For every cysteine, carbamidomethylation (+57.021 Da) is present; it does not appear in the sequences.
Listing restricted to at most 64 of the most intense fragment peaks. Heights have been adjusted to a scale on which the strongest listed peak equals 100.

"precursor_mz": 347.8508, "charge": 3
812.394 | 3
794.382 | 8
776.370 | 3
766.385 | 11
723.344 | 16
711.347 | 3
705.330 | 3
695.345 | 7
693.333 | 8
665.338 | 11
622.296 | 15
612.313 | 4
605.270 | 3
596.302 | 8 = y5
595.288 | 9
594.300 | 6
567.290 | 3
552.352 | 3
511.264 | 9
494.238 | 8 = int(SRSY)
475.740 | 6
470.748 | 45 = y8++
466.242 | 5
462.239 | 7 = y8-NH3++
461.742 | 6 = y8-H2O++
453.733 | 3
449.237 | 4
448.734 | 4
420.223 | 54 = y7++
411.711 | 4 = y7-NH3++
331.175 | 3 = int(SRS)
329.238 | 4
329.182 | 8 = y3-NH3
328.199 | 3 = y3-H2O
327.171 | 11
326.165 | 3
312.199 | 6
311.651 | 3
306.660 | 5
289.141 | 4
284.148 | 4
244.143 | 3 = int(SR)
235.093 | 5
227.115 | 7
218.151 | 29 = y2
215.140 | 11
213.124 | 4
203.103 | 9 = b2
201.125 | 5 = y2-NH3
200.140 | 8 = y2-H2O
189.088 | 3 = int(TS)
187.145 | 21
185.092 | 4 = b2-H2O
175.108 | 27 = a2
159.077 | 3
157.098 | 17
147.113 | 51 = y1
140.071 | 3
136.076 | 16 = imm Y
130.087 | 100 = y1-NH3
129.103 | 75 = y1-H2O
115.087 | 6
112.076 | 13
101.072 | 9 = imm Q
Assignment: TTSRSYQAK
Conf.: 99%
Theoretical neutral mass: 1040.5251 Da; Protein: Peroxisomal sarcosine oxidase (PIPOX, Q9P0Z9); Organism: Homo sapiens; Observed mass: 1040.531 Da

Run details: The sample analysed here came from Homo sapiens. Experimental condition: method: Q Exactive, LC-MS/MS. Proteolysis: trypsin. How were the ions fragmented? By HCD.